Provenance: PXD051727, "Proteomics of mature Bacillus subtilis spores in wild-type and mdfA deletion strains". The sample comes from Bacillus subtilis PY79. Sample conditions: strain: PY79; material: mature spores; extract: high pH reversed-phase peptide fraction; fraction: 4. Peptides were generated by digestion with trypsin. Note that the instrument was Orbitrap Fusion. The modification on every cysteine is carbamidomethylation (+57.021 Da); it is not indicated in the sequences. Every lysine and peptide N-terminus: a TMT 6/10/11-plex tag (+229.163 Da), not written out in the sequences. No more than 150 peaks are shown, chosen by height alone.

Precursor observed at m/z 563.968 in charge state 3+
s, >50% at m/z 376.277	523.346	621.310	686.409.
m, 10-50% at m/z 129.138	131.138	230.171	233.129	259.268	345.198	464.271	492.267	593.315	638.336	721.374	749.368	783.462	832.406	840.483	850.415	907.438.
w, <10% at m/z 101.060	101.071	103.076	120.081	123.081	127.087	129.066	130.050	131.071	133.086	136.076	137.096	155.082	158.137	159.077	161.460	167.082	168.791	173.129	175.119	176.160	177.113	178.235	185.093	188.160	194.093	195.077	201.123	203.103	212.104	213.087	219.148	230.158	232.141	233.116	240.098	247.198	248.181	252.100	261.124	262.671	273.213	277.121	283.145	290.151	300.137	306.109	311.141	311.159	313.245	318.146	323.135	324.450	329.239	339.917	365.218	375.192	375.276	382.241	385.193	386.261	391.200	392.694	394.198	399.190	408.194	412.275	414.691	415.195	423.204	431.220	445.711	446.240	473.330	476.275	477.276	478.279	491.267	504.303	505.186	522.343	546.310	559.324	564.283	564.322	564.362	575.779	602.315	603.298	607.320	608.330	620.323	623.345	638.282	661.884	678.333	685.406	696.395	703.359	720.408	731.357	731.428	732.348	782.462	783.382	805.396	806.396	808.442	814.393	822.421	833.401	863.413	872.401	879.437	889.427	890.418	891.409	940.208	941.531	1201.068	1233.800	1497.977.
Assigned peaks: 101.071 immonium Q, 120.081 immonium F, 127.087 GP-28 internal, 129.138 reporter, 131.138 reporter, 136.076 immonium Y, 155.082 GP internal, 159.077 TG internal, 230.171 whole tag, 233.129 PY-28 internal, 261.124 PY internal, 277.121 FE internal, 283.145 YF-28 internal, 311.141 YF internal, 318.146 GPY internal, 345.198 b1, 376.277 y1, 408.194 PYF internal, 464.271 a2, 492.267 b2, 523.346 y2, 593.315 a3, 603.298 b3-18, 621.310 b3, 686.409 y3, 721.374 a4, 731.357 b4-18, 732.348 b4-17, 749.368 b4, 783.462 y4, 822.421 a5, 832.406 b5-18, 840.483 y5, 850.415 b5, 879.437 a6, 889.427 b6-18, 890.418 b6-17, 907.438 b6, 941.531 y6
Best hit: DFEQTGPYFK 99%
Modifications: only the fixed ones; Chemical formula: C74[13C]8H118N14[15N]2O22; Calculated monoisotopic mass: 1688.8816 Da; Share of listed intensity explained: 75%; Bonds covered: 9 of 9; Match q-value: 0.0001; From protein: Laccase (cotA, P07788); Species: Bacillus subtilis; Measured neutral mass: 1688.882 Da